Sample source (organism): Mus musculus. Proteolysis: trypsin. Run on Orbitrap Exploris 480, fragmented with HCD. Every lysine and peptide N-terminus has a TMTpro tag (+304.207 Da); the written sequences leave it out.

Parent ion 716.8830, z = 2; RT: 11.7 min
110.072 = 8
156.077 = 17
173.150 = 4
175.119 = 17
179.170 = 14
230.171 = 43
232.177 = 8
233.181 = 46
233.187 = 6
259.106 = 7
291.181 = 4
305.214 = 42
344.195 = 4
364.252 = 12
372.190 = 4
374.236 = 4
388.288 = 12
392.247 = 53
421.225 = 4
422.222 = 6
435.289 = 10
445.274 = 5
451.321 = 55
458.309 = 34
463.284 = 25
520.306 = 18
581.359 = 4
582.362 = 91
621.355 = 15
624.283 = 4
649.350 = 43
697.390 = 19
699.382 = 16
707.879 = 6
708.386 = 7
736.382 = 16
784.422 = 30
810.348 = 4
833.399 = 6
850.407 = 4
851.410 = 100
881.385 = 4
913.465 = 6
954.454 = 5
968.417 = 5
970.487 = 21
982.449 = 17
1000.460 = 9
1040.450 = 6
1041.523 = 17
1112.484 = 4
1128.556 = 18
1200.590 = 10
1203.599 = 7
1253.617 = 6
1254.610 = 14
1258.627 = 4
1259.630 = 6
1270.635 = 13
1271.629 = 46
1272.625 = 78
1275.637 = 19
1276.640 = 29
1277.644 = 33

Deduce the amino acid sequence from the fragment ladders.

The precursor at m/z 716.8830 with charge 2+ has a neutral mass of 1431.751 Da.

With water plus a proton (19.018) as the starting point, the y ladder from the C-terminus reads:
y1 451.321: +432.303 = K(+304.21)
y2 582.362: +131.041 = M
y3 697.390: +115.028 = D
y4 784.422: +87.032 = S
y5 913.465: +129.043 = E
y6 970.487: +57.022 = G
y7 1041.523: +71.036 = A
From the end of the y ladder to the whole peptide (MH+): 391.24 = S with the terminal +304.21

b series, read from the N-terminus, beginning at a proton (1.007):
b1 392.247: +391.240 = S with the terminal +304.21
b2 463.284: +71.037 = A
b3 520.306: +57.022 = G
b4 649.350: +129.044 = E
b5 736.382: +87.032 = S
b6 851.410: +115.028 = D
b7 982.449: +131.039 = M
Last b -> MH+ - H2O (whole peptide): 432.30 = K(+304.21)

Sequence matched: SAGESDMK (theoretical mass 1431.752 Da).

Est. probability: 0.90
Peaks accounted for: {"intact tag": 305.21, "a1": 364.25, "b1": 392.25, "a2": 435.29, "b2-H2O": 445.27, "y1": 451.32, "b2": 463.28, "b3": 520.31, "y2": 582.36, "a4": 621.36, "b4": 649.35, "y3": 697.39, "parent-H2O++": 707.88, "a5": 708.39, "b5": 736.38, "y4": 784.42, "b6-H2O": 833.40, "b6": 851.41, "y5": 913.47, "a7": 954.45, "y6": 970.49, "b7": 982.45, "y7": 1041.52}